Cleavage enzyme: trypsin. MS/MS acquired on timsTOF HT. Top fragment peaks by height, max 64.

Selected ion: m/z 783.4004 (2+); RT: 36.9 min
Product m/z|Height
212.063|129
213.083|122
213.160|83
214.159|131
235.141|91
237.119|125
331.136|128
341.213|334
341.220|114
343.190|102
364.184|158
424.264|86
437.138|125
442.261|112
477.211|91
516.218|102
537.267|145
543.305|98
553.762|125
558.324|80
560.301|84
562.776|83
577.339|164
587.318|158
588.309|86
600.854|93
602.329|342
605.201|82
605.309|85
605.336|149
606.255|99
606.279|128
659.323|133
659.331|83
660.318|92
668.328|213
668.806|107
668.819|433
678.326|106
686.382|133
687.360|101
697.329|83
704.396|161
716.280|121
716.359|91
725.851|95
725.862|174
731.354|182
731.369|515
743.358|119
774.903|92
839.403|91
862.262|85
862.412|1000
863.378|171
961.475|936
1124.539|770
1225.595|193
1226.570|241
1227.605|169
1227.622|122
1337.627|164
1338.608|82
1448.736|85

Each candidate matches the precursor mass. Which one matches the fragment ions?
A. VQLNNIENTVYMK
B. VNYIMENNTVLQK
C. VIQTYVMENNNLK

VIQTYVMENNNLK, candidate C. b and y ions with a match: 2 for A, 0 for B and 12 for C.

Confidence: 0.99
Marked peaks: 213.160 (b2), 341.220 (b3), 442.261 (b4), 553.762 (y9-H2O 2+), 562.776 (y9 2+), 577.339 (a5), 587.318 (b5-H2O), 588.309 (b5-NH3), 602.329 (y5), 605.336 (b5), 668.328 (y11-H2O 2+), 668.819 (y11-NH3 2+), 686.382 (b6-H2O), 687.360 (b6-NH3), 704.396 (b6), 731.369 (y6), 774.903 (precursor-NH3 2+), 862.412 (y7), 961.475 (y8), 1124.539 (y9), 1225.595 (y10), 1448.736 (y12-H2O)